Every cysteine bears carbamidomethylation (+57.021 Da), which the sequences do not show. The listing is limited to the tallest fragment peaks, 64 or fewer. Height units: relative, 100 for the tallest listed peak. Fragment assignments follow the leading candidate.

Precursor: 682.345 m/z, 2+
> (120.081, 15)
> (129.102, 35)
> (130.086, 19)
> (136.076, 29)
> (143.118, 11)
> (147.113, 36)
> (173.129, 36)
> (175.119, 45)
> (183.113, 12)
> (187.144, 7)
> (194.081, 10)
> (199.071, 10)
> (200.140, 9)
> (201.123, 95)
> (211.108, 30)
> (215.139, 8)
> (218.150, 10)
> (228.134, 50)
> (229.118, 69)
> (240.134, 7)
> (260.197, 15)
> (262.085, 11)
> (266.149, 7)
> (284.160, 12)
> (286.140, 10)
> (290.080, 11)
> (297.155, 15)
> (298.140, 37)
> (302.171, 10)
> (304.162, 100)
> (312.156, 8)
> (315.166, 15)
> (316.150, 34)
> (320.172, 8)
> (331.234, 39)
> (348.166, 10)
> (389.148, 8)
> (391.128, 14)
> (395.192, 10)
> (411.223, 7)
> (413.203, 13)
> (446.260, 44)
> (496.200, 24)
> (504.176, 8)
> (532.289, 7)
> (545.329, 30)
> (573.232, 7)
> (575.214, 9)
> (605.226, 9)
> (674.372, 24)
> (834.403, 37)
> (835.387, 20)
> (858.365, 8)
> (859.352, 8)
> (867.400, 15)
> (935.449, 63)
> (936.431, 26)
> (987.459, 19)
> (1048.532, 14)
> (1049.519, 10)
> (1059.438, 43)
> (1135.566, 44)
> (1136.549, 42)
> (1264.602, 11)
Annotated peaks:
ion	m/z
y(1)	147.113
y(2)	260.197
y(3)	331.234
y(4)	446.260
y(5)	545.329
y(6)	674.372
y(7)	834.403
y(8)	935.449
y(9)	1048.532
y(10)	1135.566
y(11)	1264.602
b(2)	229.118
b(3)	316.150
y(1)-H2O	129.102
y(1)-NH3	130.086
b(2)-H2O	211.108
b(3)-H2O	298.140
b(4)-H2O	411.223
a(2)	201.123
int LT-CO	187.144
int LT	215.139
int TC	262.085
int SLT-H2O	284.160
int VDA	286.140
int CE	290.080
int SLT	302.171
int CEV	389.148
int TCE	391.128
int CEVD	504.176
ID: VQ[Deamidated]SLTCEVDALK
Confidence: probable, 90%
Alternatives: VQSLTCEVDALK at M+1 (unlikely, 5%)
A deamidated peptide is hard to tell from a heavier isotope of the unmodified one.
PTMs: deamidation on Q2
Calculated mass: 1362.6701 Da
Intensity explained: 54%
Bonds covered: 11 of 11
Source protein: Vimentin (VIM, P08670)
Organism: Homo sapiens
Observed mass: 1362.675 Da
Order not fixed by the main ion series: none

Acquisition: The biological material was derived from Homo sapiens. Fragmentation was done with HCD.